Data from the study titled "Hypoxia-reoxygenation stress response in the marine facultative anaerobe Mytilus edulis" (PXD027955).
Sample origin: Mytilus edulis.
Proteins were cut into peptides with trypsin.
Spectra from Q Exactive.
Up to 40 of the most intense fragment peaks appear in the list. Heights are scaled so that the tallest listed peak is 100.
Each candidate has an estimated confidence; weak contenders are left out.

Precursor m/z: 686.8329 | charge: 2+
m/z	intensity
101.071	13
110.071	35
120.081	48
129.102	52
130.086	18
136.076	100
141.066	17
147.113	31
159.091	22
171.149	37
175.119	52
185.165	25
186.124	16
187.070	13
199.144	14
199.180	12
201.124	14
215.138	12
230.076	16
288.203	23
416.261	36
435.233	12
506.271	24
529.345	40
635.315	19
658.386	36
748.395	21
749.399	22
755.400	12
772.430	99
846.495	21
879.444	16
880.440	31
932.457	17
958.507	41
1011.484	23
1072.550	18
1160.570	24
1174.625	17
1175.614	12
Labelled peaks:
175.119	y1 +R
288.203	y2 +L
416.261	y3 +Q
529.345	y4 +I
658.386	y5 +E
772.430	y6 +N
958.507	y7 +W
1072.550	y8 +N
187.070	b2 +AD
755.400	y6-NH3
101.071	imm(Q)
159.091	imm(W)
Suggested sequence: ADNNWNEIQLR, 99%
Theoretical neutral mass: 1371.6531 Da
Error: -1.4 ppm
Taxon: Mytilus edulis
Observed mass: 1371.651 Da
Stretches of unproven order: A1-D2